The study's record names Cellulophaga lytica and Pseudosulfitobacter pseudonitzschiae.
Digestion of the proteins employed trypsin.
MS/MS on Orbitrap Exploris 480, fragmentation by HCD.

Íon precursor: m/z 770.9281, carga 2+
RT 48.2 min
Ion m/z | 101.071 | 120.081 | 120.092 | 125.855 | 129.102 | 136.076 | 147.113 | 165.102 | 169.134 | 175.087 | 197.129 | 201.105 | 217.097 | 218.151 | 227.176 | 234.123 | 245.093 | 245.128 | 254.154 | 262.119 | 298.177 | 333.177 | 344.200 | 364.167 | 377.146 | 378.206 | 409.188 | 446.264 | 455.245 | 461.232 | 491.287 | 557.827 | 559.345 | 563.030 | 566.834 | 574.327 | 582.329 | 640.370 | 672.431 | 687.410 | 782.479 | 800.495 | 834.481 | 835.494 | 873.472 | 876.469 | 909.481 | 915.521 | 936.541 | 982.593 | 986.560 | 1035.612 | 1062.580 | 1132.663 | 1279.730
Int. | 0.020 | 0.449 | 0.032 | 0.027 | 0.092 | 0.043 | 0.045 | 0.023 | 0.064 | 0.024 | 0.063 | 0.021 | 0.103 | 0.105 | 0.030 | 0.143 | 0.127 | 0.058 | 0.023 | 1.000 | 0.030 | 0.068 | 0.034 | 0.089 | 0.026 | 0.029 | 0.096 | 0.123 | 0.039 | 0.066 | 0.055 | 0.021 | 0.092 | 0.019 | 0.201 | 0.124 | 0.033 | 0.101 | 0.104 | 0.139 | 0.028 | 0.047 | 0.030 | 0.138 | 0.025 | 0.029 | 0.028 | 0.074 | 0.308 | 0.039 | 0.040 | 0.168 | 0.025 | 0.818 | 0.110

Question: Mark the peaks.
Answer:
147.11 → y1 +K
218.15 → y2 +A
333.18 → y3 +D
446.26 → y4 +I
559.35 → y5 +I
672.43 → y6 +L
835.49 → y7 +Y
936.54 → y8 +T
1035.61 → y9 +V
1132.66 → y10 +P
566.83 → y10++
1279.73 → y11 +F
640.37 → y11++
262.12 → b2 +FN
409.19 → b3 +F
129.10 → y1-H2O
557.83 → y10-H2O++
245.09 → b2-NH3
234.12 → a2
169.13 → PV-CO internal
197.13 → PV internal
227.18 → LI internal
245.13 → FP internal
298.18 → PVT internal
344.20 → FPV internal
378.21 → TYL internal
491.29 → TYLI internal
574.33 → PVTYL internal
687.41 → PVTYLI internal
120.08 → imm. F
136.08 → imm. Y

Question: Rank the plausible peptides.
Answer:
#1 FNFPVTYLIIDAK	99%

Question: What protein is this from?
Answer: Thiol:disulfide interchange protein TlpA (Celly_0465, F0R9H8, Cellulophaga lytica), residues 116 to 128.

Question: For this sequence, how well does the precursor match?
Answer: The computed m/z is 770.9241; the error is therefore +5.1 ppm.

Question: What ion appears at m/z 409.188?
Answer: You are looking at b3 at m/z 409.188, which corresponds to the first 3 residues (FNF), charge 1+.